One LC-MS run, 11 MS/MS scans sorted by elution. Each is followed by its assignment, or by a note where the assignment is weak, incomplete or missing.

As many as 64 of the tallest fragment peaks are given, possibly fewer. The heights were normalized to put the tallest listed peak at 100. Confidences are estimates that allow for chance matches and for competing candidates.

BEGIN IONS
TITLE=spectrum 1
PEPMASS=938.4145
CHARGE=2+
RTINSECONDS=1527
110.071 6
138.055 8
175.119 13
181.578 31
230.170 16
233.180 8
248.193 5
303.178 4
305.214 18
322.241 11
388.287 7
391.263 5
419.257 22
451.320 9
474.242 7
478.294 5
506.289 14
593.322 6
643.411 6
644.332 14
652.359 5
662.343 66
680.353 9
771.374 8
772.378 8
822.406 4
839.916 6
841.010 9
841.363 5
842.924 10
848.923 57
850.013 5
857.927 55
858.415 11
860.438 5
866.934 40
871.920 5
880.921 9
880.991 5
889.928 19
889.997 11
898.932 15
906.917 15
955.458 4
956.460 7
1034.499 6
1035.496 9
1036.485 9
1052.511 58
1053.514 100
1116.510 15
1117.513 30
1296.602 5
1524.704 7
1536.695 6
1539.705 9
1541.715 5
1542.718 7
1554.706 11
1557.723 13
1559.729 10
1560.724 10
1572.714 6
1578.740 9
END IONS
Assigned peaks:
175.12  y1+
303.18  y2+
1116.51  y10+
419.26  b1+
506.29  b2+
593.32  b3+
771.37  y7-CH4SO+
955.46  y9-CH4SO+
1052.51  y10-CH4SO+
662.34  b4-H3PO4+
391.26  a1+
478.29  a2+
305.21  whole tag
Top hit: (tmtpro)-NSSS(ph)PPSPSSM(ox)NQR
Estimated probability: 80%
Alternative assignments: none

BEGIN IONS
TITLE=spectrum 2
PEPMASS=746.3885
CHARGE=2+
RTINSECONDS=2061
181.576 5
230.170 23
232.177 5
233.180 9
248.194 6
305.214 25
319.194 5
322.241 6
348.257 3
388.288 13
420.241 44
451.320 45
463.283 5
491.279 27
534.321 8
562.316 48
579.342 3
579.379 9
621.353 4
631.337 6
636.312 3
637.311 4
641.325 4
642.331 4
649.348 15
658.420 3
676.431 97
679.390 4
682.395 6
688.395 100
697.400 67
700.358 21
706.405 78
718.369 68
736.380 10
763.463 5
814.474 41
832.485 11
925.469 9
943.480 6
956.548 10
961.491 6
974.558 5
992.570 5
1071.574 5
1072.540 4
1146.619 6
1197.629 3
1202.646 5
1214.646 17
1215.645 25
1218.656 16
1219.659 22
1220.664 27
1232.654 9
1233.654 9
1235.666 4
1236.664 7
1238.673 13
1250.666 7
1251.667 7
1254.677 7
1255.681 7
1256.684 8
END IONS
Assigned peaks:
451.32  y1+
579.38  y2+
676.43  y3+
1072.54  y7+
420.24  b1+
491.28  b2+
562.32  b3+
649.35  b4+
658.42  y3-H2O+
832.49  y5-H3PO4+
974.56  y7-H3PO4+
631.34  b4-H2O+
718.37  b5-H3PO4+
943.48  b7-H3PO4+
463.28  a2+
534.32  a3+
621.35  a4+
697.40  precursor-H3PO4++
305.21  whole tag
Top hit: (tmtpro)-DAASS(ph)PQK(tmtpro)
Estimated probability: 90%
Alternative assignments: (tmtpro)-DAAS(ph)SPQK(tmtpro) (10%)
Modifications: a TMTpro tag on the N-terminus, phosphorylation on S5 and a TMTpro tag on K8
Molecular formula: C48[13C]14H105N12[15N]4O23P
Matched intensity: 46%
Protein match: RNA polymerase II elongation factor ELL2 (Ell2, Q3UKU1)
Organism: Mus musculus

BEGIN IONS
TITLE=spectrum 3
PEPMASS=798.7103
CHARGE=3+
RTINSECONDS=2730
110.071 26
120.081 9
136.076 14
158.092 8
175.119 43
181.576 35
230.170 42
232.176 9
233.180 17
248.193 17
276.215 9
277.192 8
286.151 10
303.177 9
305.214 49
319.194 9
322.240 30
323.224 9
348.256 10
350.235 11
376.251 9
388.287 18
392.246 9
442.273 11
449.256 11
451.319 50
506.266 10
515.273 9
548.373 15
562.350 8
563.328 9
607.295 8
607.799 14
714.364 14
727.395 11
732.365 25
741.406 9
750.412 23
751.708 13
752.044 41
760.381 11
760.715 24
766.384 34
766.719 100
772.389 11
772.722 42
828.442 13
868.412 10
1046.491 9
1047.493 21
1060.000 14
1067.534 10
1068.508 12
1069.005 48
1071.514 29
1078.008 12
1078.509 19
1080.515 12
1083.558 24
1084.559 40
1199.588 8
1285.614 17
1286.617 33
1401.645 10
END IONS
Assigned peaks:
175.12  y1+
303.18  y2+
563.33  y4+
1083.56  y8+
1285.61  y10+
442.27  b1+
158.09  y1-NH3+
286.15  y2-NH3+
506.27  b7-H3PO4++
607.30  b9-H3PO4++
110.07  imm H
120.08  imm F
136.08  imm Y
305.21  whole tag
Top hit: (tmtpro)-HGARTS(ph)DSDQQTYLFQR
Estimated probability: 55%
Alternative assignments: (tmtpro)-HGART(ph)SDSDQQTYLFQR (30%)
Protein match: Optineurin (Optn, Q8K3K8)
Organism: Mus musculus

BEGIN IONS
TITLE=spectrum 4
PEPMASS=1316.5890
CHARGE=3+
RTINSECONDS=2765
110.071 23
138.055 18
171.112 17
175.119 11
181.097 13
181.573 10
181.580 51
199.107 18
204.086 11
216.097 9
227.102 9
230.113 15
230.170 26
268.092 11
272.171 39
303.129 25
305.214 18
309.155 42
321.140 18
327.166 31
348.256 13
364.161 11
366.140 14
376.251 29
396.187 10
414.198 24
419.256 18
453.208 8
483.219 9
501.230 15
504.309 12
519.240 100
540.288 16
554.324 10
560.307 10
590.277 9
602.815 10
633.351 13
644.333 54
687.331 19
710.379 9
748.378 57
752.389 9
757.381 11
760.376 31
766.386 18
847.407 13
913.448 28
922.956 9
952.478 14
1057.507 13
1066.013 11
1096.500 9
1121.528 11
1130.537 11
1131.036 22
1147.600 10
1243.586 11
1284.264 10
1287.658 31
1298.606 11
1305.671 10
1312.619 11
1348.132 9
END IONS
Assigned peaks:
321.14  y3+
519.24  y5+
590.28  y6+
687.33  y7+
376.25  b1+
504.31  b2+
633.35  b3+
748.38  b4+
1147.60  b8+
602.82  b9++
1305.67  b10+
766.39  b12++
1066.01  b18++
1130.54  b19++
1243.59  b21++
303.13  y3-H2O+
501.23  y5-H2O+
1287.66  b10-H2O+
644.33  b10-H2O++
757.38  b12-H2O++
913.45  b15-H2O++
1057.51  b18-NH3++
1121.53  b19-H2O++
348.26  a1+
171.11  internal TP-CO
181.10  internal TP-H2O
199.11  internal TP
216.10  internal TN
227.10  internal PE
230.11  internal TQ
309.16  internal PTQ-H2O
327.17  internal PTQ
364.16  internal PEH
414.20  internal PTQS
110.07  imm H
305.21  whole tag
1131.04  b19++ iso1
Top hit: (tmtpro)-AQEDSRGVGTPEPTNSAEEPEHAANGSAS(ph)PAPTQSS
Estimated probability: 65%
Alternative assignments: (tmtpro)-AQEDSRGVGTPEPTNSAEEPEHAANGS(ph)ASPAPTQSS (20%)

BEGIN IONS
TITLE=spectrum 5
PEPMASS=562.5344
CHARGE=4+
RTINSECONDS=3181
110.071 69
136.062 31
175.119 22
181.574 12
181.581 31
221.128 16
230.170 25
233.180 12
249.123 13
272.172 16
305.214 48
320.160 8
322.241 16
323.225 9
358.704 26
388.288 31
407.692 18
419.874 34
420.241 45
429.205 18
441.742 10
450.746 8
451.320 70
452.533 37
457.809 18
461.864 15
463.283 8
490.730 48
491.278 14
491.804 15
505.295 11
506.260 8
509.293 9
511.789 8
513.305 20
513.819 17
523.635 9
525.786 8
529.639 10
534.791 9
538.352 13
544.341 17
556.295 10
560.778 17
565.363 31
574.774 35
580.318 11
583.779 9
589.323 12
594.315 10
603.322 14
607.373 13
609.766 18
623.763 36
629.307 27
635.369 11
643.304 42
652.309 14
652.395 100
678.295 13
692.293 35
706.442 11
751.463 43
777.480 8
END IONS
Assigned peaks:
451.32  y1+
565.36  y2+
652.40  y3+
751.46  y4+
420.24  b1+
491.28  b2+
407.69  b4++
623.76  b8++
692.29  b9++
461.86  b9+++
635.37  y3-NH3+
358.70  b4-H3PO4++
490.73  b6-H3PO4++
574.77  b8-H3PO4++
643.30  b9-H3PO4++
463.28  a2+
110.07  imm H
305.21  whole tag
Top hit: (tmtpro)-DARS(ph)PS(ph)PAHIVSNK(tmtpro)
Estimated probability: 99%
Alternative assignments: none
Modifications: a TMTpro tag on the N-terminus, phosphorylation on S4, phosphorylation on S6 and a TMTpro tag on K14
Molecular formula: C78[13C]14H155N23[15N]4O33P2
Matched intensity: 49%
Protein match: Transcription factor 7-like 2 (Tcf7l2, Q924A0)
Organism: Mus musculus

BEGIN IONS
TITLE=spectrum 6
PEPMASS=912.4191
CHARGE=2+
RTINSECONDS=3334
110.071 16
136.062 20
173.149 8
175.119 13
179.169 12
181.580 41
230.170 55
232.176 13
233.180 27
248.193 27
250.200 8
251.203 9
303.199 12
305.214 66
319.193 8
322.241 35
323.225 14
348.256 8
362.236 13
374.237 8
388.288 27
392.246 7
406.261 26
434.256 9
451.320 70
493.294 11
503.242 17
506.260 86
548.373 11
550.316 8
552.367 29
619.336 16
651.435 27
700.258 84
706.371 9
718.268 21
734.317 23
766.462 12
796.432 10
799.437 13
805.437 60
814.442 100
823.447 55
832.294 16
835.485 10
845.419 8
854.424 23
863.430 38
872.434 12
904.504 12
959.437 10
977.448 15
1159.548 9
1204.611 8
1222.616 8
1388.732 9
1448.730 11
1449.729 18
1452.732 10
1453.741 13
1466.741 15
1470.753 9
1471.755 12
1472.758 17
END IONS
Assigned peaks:
451.32  y1+
552.37  y2+
651.44  y3+
766.46  y4+
406.26  b1+
493.29  b2+
550.32  b3+
835.49  y5-H3PO4+
619.34  b4-H3PO4+
706.37  b5-H3PO4+
863.43  precursor-H3PO4++
305.21  whole tag
Top hit: (tmtpro)-TSGS(ph)SSS(ph)DVTK(tmtpro)
Estimated probability: 60%
Alternative assignments: (tmtpro)-TSGSS(ph)SS(ph)DVTK(tmtpro) (15%); (tmtpro)-TSGS(ph)SS(ph)SDVTK(tmtpro) (10%); (tmtpro)-TSGSSS(ph)S(ph)DVTK(tmtpro) (10%)
Protein match: Cytospin-B (Specc1, Q5SXY1)
Organism: Mus musculus

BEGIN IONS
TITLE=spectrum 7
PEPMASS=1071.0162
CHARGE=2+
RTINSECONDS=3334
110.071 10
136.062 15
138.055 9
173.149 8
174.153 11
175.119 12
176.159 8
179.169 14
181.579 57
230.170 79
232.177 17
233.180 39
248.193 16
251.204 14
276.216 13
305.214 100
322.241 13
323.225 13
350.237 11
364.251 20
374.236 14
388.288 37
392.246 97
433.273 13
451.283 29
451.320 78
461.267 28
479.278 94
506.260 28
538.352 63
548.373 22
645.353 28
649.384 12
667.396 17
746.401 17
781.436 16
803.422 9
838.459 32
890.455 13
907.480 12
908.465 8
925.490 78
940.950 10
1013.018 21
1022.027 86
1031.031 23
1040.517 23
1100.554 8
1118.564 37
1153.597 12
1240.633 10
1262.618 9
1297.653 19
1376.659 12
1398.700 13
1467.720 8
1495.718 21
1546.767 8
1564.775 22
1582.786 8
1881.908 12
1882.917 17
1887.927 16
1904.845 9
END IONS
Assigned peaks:
451.32  y1+
538.35  y2+
667.40  y3+
781.44  y4+
838.46  y5+
925.49  y6+
1040.52  y7+
1153.60  y8+
1240.63  y9+
1297.65  y10+
1398.70  y11+
392.25  b1+
479.28  b2+
649.38  y3-H2O+
907.48  y6-H2O+
908.47  y6-NH3+
1467.72  y12-H3PO4+
1564.78  y13-H3PO4+
461.27  b2-H2O+
645.35  b4-H3PO4+
746.40  b5-H3PO4+
803.42  b6-H3PO4+
890.46  b7-H3PO4+
1118.56  b9-H3PO4+
1262.62  b11-H3PO4+
1376.66  b12-H3PO4+
364.25  a1+
451.28  a2+
1022.03  precursor-H3PO4++
305.21  whole tag
Top hit: (tmtpro)-SSPS(ph)TGSLDSGNESK(tmtpro)
Estimated probability: 90%
Alternative assignments: (tmtpro)-SS(ph)PSTGSLDSGNESK(tmtpro) (5%)
Modifications: a TMTpro tag on the N-terminus, phosphorylation on S4 and a TMTpro tag on K15
Molecular formula: C72[13C]14H144N19[15N]4O37P
Matched intensity: 62%
Protein match: Arf-GAP with coiled-coil, ANK repeat and PH domain-containing protein 2 (Acap2, Q6ZQK5)
Organism: Mus musculus

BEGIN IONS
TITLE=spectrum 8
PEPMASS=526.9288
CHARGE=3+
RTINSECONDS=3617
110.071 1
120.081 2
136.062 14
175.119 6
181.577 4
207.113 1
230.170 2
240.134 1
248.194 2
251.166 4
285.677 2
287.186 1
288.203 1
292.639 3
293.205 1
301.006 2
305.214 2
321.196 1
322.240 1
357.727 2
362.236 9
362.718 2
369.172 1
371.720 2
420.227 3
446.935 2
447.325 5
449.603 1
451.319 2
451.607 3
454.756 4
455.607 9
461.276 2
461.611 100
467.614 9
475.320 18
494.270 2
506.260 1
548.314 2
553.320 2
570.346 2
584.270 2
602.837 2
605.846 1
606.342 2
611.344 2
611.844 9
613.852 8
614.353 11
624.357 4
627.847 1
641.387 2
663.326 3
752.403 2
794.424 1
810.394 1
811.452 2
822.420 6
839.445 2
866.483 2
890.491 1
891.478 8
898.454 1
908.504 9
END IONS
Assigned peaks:
175.12  y1+
288.20  y2+
251.17  y4++
362.24  b1+
475.32  b2+
570.35  y5-H3PO4+
285.68  y5-H3PO4++
321.20  y6-H3PO4++
371.72  y7-H3PO4++
447.33  a2+
494.27  precursor-H3PO4+++
305.21  whole tag
Top hit: (tmtpro)-GLPS(ph)TAS(ph)GRLR
Estimated probability: 90%
Alternative assignments: (tmtpro)-GLPST(ph)AS(ph)GRLR (10%)
Modifications: a TMTpro tag on the N-terminus, phosphorylation on S4 and phosphorylation on S7
Molecular formula: C54[13C]7H110N18[15N]2O24P2
Matched intensity: 17%
Protein match: Casein kinase I isoform delta (Csnk1d, Q9DC28)
Organism: Mus musculus

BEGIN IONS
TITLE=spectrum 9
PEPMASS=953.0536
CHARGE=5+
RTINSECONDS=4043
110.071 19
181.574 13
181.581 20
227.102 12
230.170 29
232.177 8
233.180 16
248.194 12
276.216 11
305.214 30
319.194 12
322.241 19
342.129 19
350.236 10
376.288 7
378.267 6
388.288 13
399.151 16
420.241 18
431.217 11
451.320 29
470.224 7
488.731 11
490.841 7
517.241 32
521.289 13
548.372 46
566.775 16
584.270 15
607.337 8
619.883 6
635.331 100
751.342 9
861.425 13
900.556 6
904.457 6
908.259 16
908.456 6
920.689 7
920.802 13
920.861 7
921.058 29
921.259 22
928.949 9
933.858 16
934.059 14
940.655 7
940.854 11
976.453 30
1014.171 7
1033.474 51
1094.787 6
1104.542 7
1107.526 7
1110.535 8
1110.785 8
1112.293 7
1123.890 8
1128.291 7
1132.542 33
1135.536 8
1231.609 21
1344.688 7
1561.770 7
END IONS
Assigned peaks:
451.32  y1+
548.37  y2+
490.84  y3++
619.88  y5++
900.56  y7++
420.24  b1+
521.29  b2+
635.33  b3+
861.43  b5+
976.45  b6+
1033.47  b7+
1132.54  b8+
1231.61  b9+
1344.69  b10+
607.34  a3+
1104.54  a8+
227.10  internal PE
342.13  internal PED
399.15  internal PEDG
110.07  imm H
305.21  whole tag
Top hit: (tmtpro)-DTNPEDGVVIS(ph)EHGEDEM(ox)DM(ox)ESEK(tmtpro)EEEK(tmtpro)PK(tmtpro)
Estimated probability: 50%
Alternative assignments: (tmtpro)-DTNPEDGVVISEHGEDEM(ox)DM(ox)ES(ph)EK(tmtpro)EEEK(tmtpro)PK(tmtpro) (40%)
Protein match: PAX3- and PAX7-binding protein 1 (Paxbp1, P58501)
Organism: Mus musculus

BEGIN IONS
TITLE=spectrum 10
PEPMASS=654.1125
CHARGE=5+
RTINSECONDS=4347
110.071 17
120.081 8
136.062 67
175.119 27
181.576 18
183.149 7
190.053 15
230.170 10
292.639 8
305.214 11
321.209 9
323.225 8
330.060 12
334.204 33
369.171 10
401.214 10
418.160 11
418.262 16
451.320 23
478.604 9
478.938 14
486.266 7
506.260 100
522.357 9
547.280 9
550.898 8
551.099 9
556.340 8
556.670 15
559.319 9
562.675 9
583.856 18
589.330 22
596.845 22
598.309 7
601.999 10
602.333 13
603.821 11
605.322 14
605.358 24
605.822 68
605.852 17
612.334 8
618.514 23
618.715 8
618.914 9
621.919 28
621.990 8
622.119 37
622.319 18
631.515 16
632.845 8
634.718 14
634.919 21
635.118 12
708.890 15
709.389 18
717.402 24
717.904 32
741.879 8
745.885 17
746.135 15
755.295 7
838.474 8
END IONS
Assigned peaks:
175.12  y1+
401.21  y3+
612.33  y10++
717.40  y12++
478.60  y12+++
602.00  y15+++
190.05  b1+
547.28  y9-NH3++
603.82  y10-NH3++
708.89  y12-NH3++
755.30  b6-CH4SO+
110.07  imm H
478.94  y12+++ iso1
602.33  y15+++ iso1
709.39  y12-NH3++ iso1
717.90  y12++ iso1
Top hit: (ac)-M(ox)DDQRDLIS(ph)NHEQLPILGNRPREPER
Estimated probability: 60%
Alternative assignments: none

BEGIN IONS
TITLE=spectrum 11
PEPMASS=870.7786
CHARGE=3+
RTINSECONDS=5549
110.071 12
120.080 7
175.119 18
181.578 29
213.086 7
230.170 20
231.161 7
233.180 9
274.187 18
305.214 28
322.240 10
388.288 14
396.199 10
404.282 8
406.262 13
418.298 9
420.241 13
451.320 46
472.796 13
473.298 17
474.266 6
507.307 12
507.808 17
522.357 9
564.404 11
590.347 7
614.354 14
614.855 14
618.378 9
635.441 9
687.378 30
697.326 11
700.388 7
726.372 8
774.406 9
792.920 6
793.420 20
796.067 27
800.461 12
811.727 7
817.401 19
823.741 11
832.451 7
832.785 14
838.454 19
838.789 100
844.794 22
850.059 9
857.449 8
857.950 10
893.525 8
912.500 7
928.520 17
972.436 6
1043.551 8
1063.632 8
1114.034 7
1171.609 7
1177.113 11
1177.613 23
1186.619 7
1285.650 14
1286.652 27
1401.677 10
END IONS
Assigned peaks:
175.12  y1+
274.19  y2+
474.27  y4+
687.38  y7+
800.46  y8+
928.52  y9+
1043.55  y10+
1171.61  y12+
1285.65  y14+
231.16  b1++
472.80  b6++
507.31  b7-H3PO4++
614.35  b9-H3PO4++
792.92  b14-H3PO4++
305.21  whole tag
614.86  b9-H3PO4++ iso1
Top hit: (tmtpro)-RVVLGDS(ph)VDGGGADQLGGVAEVR
Estimated probability: 99%
Alternative assignments: none
Modifications: a TMTpro tag on the N-terminus and phosphorylation on S7
Molecular formula: C100[13C]7H182N31[15N]2O40P
Matched intensity: 24%
Protein match: Guided entry of tail-anchored proteins factor CAMLG (Camlg, P49070)
Organism: Mus musculus

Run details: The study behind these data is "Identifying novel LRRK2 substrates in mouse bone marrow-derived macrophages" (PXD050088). In terms of species, the sample is from Mus musculus. The study asks how the Parkinson's disease-linked LRRK2 G2019S variant, and a kinase-dead D1994A mutant, change LRRK2 substrate phosphorylation in mouse bone marrow-derived macrophages after lysosomal damage. Wild-type and mutant macrophages, untreated or treated with LLOMe, were compared by TMTpro 16-plex proteomics and phosphoproteomics with four replicates per condition. The sample: material: bone marrow-derived macrophages. Cleavage enzyme: trypsin. The peptide ions were fragmented by HCD; the mass spectrometer was Orbitrap Eclipse.